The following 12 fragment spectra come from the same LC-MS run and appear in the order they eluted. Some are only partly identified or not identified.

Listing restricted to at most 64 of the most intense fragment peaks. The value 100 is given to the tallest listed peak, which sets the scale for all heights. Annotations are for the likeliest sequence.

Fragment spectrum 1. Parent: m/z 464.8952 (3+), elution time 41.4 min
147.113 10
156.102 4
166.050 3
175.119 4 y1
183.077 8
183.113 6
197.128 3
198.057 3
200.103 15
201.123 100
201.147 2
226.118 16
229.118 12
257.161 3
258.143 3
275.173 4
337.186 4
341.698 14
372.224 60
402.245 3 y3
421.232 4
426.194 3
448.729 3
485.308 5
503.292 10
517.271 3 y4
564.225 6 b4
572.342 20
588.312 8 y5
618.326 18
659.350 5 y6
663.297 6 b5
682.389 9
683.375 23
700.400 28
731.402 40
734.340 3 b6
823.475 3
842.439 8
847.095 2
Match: RMM[Oxidation]EVAAADVQR, probability 50% or RM[Oxidation]MEVAAADVQR, probability 40%
Same sequence; the site is what is uncertain.

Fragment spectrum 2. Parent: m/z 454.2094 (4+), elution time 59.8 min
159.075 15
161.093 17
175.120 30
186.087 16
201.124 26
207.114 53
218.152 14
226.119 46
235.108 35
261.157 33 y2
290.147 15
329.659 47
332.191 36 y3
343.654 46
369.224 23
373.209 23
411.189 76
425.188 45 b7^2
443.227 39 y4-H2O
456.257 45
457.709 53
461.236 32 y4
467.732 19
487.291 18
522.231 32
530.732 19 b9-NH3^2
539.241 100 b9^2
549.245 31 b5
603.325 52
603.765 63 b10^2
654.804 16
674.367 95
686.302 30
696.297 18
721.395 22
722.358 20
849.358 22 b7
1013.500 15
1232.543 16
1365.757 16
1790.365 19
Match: YGGRDYHLDEFEANK, probability 95% or YGGRDHYLDEFEANK, probability 5%
The order of two neighbouring residues is in doubt.
Calculated monoisotopic mass: 1812.8067 Da
Bonds covered: 7 of 14

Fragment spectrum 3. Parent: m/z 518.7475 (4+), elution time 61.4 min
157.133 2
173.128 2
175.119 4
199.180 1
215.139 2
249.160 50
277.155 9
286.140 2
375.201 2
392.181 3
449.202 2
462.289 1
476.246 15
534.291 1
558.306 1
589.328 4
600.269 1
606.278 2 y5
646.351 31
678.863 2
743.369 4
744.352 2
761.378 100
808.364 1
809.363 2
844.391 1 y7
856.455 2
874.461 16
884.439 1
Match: AALEDDGLRASEHTASWDK, probability 60% or another sequence or form, probability 40%
Probably mixed in: YLDGLTAER [z=2] - 175.119 y1, 277.155 b2, 375.201 y3, 392.181 b3, 449.202 b4, 476.246 y4, 589.328 y5, 646.351 y6, 761.378 y7, 874.461 y8

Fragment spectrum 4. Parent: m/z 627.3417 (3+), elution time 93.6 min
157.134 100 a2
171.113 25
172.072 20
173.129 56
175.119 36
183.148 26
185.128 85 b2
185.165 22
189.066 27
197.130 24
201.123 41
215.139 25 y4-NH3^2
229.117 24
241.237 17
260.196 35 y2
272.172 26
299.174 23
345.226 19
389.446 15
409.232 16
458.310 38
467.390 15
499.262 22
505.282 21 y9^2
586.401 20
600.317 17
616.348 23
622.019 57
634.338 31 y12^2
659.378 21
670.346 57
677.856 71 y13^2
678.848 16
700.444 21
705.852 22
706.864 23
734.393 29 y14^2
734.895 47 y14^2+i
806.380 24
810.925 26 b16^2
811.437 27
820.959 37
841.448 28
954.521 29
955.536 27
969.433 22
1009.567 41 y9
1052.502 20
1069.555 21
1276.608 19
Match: ALVELSGNSPHDITSVLK, probability 90%
Calculated monoisotopic mass: 1879.0051 Da
Bonds covered: 6 of 17

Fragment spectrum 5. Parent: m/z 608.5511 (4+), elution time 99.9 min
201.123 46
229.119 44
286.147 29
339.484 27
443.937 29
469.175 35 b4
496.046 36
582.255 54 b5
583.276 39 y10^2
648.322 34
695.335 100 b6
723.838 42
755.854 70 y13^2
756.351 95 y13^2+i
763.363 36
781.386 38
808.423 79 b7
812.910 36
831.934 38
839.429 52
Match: DSHELLLLSEESM[Oxidation]KDAWGQVK, probability 90%
Calculated monoisotopic mass: 2430.1737 Da
Bonds covered: 6 of 20

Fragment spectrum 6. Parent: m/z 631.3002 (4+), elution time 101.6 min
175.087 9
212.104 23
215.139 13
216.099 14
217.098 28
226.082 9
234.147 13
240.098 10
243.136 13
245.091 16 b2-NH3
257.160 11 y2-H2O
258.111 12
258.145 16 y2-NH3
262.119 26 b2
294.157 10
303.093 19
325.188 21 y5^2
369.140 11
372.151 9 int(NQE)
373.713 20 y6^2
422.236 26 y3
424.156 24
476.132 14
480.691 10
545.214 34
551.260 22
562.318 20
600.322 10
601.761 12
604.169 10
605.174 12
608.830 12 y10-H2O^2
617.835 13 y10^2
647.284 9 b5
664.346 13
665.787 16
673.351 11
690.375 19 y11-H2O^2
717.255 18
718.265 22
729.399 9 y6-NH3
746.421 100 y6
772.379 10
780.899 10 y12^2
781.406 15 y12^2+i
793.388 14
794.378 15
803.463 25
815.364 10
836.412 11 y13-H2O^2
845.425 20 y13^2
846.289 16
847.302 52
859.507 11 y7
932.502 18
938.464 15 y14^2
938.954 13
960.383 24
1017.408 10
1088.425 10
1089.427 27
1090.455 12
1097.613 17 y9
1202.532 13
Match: FNQEQWEYYHTHIPNIFQK, probability 99%
Calculated monoisotopic mass: 2521.1815 Da
Bonds covered: 10 of 18

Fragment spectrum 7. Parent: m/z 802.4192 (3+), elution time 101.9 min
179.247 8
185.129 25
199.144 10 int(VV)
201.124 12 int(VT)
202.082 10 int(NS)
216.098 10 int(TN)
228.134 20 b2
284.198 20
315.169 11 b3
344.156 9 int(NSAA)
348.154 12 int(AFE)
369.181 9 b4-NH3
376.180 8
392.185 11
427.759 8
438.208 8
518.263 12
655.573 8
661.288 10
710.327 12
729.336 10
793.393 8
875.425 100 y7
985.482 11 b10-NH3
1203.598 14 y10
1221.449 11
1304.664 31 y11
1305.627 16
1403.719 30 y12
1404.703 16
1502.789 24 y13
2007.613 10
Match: INSAAFEAVVVTNTIPQEDKMK, probability 90%
Calculated monoisotopic mass: 2404.2308 Da
Bonds covered: 7 of 21

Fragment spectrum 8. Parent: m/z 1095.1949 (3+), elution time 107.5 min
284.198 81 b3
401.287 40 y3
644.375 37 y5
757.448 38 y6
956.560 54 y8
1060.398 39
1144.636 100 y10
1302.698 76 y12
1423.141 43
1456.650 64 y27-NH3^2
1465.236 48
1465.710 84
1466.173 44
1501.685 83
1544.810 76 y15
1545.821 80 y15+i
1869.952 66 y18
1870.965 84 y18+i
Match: AVLASMDNENMHTPDIGGQGTTSQAIQDIIR, probability 90%
Calculated monoisotopic mass: 3282.5609 Da
Bonds covered: 9 of 30

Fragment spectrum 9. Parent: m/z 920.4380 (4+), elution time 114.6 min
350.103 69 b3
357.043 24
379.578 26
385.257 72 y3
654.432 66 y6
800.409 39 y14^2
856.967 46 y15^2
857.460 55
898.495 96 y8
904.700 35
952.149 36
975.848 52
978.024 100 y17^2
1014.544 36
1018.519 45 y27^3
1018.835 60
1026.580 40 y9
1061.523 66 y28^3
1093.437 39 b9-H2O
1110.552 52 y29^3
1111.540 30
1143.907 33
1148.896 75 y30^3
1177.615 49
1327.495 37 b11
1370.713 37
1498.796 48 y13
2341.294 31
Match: SM[Oxidation]DFEEAERSEPTQALELTEDDIKEDGIVPLR, probability 90%
Calculated monoisotopic mass: 3677.7254 Da
Bonds covered: 13 of 31

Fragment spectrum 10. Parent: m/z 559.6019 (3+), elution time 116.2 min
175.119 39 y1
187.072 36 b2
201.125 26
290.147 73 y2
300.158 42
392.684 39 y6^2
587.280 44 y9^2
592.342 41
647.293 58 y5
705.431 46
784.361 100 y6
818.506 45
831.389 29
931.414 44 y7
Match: EGAFVELFHEIDDR, probability 99%
Calculated monoisotopic mass: 1675.7842 Da
Bonds covered: 7 of 13

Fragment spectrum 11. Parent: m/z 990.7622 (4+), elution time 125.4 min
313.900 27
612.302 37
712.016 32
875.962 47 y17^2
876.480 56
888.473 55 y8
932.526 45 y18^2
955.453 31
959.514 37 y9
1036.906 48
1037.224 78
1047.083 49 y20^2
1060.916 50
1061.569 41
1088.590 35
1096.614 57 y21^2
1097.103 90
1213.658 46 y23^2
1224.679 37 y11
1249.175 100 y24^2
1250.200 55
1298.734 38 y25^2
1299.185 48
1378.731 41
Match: SFFWNVAPGAESAVASFVTQLAAAEALHKAPDVTTLSR, probability 90%
Calculated monoisotopic mass: 3959.0218 Da
Bonds covered: 10 of 37

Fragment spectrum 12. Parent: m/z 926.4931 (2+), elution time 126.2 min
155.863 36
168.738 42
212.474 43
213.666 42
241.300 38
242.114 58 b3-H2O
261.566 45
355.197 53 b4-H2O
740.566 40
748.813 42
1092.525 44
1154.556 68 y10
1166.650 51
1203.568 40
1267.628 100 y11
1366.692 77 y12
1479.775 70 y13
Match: TGTIIVIDMLMESISTK, probability 90%
Calculated monoisotopic mass: 1850.9733 Da
Bonds covered: 4 of 16

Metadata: The sample under study is from Mus musculus. Proteins were proteolysed with trypsin. Run on Orbitrap Exploris 480, fragmented with HCD.